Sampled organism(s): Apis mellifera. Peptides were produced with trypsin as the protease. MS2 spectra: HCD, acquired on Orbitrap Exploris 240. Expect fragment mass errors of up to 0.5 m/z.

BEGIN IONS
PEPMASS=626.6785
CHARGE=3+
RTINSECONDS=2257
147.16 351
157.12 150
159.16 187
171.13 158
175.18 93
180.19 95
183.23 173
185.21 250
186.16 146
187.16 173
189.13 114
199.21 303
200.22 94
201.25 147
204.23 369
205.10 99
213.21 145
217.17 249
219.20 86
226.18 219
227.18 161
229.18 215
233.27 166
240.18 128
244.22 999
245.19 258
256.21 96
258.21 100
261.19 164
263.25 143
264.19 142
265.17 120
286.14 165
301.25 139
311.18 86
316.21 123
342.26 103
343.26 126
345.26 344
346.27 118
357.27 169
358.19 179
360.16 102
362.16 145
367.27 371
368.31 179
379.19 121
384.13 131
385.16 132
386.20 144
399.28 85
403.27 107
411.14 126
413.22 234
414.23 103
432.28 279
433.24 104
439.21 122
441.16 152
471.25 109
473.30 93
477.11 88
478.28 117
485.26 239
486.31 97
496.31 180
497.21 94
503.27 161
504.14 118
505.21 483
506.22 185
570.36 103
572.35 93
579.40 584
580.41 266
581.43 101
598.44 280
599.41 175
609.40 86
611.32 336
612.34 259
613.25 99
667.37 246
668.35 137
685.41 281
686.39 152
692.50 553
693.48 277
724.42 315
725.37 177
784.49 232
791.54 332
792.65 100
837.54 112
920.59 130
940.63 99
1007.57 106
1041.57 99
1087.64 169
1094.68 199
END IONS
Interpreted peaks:
y1	147.16
y2-18	226.18
a2	229.18
b2-17	240.18
y2	244.22
b6^2	343.26
y3	345.26
b3	386.20
y4	432.28
y4 M+1	433.24
b4	485.26
b4 M+1	486.31
y5	579.40
b5	598.44
b6-18	667.37
b6-18 M+1	668.35
b6	685.41
b6 M+1	686.39
y6	692.50
y6 M+1	693.48
b7	784.49
y7	791.54
y7 M+1	792.65
y8	920.59
y9	1007.57
b10	1087.64
y10	1094.68
Top hit: KQEVISVSSEVLFSTPK (prob. 0.99)
Chemical formula: C84H140N20O28
Theoretical neutral mass: 1877.0146 Da
Backbone bonds with an ion: 14 of 16
Taxon: Apis mellifera
Measured neutral mass: 1877.014 Da
Stretches of unproven order: K1-E3